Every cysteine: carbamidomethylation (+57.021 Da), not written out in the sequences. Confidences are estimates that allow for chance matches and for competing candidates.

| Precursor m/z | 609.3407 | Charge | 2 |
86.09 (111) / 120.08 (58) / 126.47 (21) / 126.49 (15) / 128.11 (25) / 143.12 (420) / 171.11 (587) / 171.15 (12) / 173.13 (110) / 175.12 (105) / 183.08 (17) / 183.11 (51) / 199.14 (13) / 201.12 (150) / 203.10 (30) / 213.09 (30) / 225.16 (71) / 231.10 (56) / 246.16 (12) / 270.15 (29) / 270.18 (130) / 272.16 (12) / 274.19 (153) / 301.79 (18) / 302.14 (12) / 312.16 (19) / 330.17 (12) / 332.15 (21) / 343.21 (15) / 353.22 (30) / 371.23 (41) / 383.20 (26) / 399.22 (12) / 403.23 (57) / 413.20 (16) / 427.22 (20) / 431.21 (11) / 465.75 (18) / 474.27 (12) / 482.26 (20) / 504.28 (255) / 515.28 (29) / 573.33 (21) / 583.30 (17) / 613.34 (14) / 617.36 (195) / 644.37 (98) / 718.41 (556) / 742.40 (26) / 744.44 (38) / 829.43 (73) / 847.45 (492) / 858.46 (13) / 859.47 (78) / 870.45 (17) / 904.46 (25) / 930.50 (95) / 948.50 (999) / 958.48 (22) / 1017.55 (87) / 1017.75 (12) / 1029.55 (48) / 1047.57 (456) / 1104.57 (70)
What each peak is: y(8) = 948.50, b(2) = 171.11, y(6) = 718.41, y(7) = 847.45, y(9) = 1047.57, a(2) = 143.12, y(4) = 504.28, y(5) = 617.36, y(2) = 274.19, int. VT = 201.12, b(3) = 270.18, Imm-L/I = 86.09, int. VT-CO = 173.13, y(1) = 175.12, y(3) = 403.23, int. TE = 231.10, int. VT-H2O = 183.11, y(9)-H2O = 1029.55, b(4) = 371.23, int. TE-H2O = 213.09, b(4)-H2O = 353.22, int. TE-CO = 203.10, y(9)-H2O²⁺ = 515.28, int. TET = 332.15, b(5)-H2O = 482.26, int. VTE-H2O = 312.16, y(8)-H2O²⁺ = 465.75, b(6)-H2O = 583.30, int. VV = 199.14, int. VTE = 330.17, int. VV-CO = 171.15, int. VTET = 431.21
Call: AVVTETITEVR (confidence 99%)
Mods: none
Formula: C52H92N14O19
Calculated mass: 1216.6663 Da
Intensity explained: 83%
Bond coverage: 9 of 10
From protein: Histone deacetylation protein Rxt3 (SMACR_08128, A0A8S8ZF72)
Location: 1345-1355
Taxon: Sordaria macrospora
Precursor neutral mass: 1216.667 Da

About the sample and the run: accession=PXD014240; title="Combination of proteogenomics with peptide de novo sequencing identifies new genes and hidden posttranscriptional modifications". The biological source of the sample is Sordaria macrospora. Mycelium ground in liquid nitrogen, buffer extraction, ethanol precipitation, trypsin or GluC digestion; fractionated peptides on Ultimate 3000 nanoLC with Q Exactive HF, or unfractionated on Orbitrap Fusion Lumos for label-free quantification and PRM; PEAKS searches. Digestion of the proteins employed trypsin.